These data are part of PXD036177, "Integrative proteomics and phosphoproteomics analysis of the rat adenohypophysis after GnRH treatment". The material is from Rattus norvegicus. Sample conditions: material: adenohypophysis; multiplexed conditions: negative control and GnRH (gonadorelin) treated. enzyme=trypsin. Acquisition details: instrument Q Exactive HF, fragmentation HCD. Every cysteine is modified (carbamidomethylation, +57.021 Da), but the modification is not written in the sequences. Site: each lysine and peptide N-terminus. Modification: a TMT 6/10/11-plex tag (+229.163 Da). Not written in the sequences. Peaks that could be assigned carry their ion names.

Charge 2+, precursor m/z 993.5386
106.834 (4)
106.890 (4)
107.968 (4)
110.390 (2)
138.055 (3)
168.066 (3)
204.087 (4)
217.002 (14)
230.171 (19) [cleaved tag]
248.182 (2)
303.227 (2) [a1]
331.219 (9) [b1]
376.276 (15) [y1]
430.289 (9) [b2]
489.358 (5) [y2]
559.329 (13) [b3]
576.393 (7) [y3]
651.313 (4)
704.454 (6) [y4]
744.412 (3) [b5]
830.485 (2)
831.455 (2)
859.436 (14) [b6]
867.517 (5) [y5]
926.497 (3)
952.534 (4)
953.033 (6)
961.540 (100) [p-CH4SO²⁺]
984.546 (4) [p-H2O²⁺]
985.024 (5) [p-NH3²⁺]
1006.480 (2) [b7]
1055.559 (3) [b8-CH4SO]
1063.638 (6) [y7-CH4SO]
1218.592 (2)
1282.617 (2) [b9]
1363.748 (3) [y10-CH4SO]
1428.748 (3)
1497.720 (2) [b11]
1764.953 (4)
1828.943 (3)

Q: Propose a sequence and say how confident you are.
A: TVEGQDM(+15.99)LYQSLK
Match confidence: very strong
Alternative assignments: nothing close

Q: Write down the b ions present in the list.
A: b1, b2, b3, b5, b6, b7, b9 and b11.

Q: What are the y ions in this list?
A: y1, y2, y3, y4 and y5.

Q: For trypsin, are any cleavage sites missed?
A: Missed cleavages: none.

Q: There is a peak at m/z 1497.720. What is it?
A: m/z 1497.720 is identified as b11, representing the first 11 residues (TVEGQDMLYQS), charge 1+.